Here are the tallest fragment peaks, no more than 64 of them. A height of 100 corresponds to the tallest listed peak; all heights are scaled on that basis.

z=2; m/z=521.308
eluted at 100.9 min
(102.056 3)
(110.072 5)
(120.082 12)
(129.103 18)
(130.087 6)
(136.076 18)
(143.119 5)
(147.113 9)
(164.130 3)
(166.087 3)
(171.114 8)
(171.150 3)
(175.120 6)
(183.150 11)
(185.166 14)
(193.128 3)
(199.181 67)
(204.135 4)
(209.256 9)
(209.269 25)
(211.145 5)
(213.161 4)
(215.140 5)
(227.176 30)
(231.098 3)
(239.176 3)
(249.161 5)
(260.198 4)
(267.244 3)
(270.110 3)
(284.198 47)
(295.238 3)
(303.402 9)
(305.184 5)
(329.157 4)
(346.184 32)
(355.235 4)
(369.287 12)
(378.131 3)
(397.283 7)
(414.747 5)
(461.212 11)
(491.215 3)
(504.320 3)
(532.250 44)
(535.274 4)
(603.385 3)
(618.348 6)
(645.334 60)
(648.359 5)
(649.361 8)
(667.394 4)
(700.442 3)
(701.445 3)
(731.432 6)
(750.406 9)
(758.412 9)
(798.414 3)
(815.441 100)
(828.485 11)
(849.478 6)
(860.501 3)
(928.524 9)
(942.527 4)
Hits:
- LLGLLADNGR (99%)
Modified residues: none
Elemental formula: C45H80N14O14
Calculated mass: 1040.5978 Da
Matched intensity: 62%
Backbone bonds with an ion: 8 of 9
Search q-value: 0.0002
Peptide ends: one end was not made by the enzyme
Residues whose order the peaks leave open: N8-G9
Labelled peaks: LG-CO internal at 143.119 | LG internal at 171.114 | y_1 at 175.120 | a_2 at 199.181 | b_2 at 227.176 | b_3 at 284.198 | y_3-NH3 at 329.157 | y_3 at 346.184 | GLLA internal at 355.235 | a_4 at 369.287 | b_4 at 397.283 | y_4 at 461.212 | y_5 at 532.250 | y_6 at 645.334 | y_7 at 758.412 | y_8-NH3 at 798.414 | y_8 at 815.441 | y_9 at 928.524

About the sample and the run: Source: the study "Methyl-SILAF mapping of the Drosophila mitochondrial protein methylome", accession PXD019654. Origin (species): Drosophila melanogaster. Protease: trypsin. Ion dissociation was performed by HCD.